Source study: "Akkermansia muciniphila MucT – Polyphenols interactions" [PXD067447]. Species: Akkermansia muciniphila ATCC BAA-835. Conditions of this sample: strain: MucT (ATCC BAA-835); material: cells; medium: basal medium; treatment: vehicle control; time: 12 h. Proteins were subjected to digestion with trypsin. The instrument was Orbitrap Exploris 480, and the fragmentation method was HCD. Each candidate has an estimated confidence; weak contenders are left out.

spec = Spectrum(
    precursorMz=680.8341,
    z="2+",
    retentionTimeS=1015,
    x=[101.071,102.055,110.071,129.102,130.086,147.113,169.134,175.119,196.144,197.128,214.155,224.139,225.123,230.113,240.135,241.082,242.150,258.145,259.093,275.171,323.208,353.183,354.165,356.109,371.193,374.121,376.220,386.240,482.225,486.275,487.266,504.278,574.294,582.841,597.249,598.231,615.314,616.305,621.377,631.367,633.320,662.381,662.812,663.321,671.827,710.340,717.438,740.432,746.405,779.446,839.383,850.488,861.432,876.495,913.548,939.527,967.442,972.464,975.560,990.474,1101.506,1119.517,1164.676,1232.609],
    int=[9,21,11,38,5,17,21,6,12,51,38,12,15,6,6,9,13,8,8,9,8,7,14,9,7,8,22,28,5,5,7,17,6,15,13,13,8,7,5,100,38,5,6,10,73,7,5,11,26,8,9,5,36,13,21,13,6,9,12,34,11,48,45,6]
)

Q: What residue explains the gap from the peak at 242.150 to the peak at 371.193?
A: It works out to 129.043, which fits glutamate (E) (residue mass 129.043).

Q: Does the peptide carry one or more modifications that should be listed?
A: The answer is no.

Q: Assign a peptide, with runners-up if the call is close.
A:
- QLEEDIEQTQK, confident

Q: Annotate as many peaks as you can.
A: 101.07 is a1; 102.06 is immonium E; 129.10 is y1-H2O; 130.09 is y1-NH3; 147.11 is y1; 214.16 is a2; 224.14 is b2-H2O; 225.12 is b2-NH3; 230.11 is int. QT; 241.08 is int. EE-H2O; 242.15 is b2; 258.15 is y2-NH3; 259.09 is int. EE; 275.17 is y2; 353.18 is b3-H2O; 354.17 is b3-NH3; 356.11 is int. EED-H2O; 371.19 is b3; 374.12 is int. EED; 376.22 is y3; 482.23 is b4-H2O; 504.28 is y4; 597.25 is b5-H2O; 598.23 is b5-NH3; 615.31 is y5-H2O; 633.32 is y5; 671.83 is prec-H2O++; 710.34 is b6-H2O; 746.41 is y6; 839.38 is b7-H2O; 861.43 is y7; 967.44 is b8-H2O; 972.46 is y8-H2O; 990.47 is y8; 1101.51 is y9-H2O; 1119.52 is y9; 1232.61 is y10

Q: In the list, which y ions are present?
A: y1, y2, y3, y4, y5, y6, y7, y8, y9 and y10.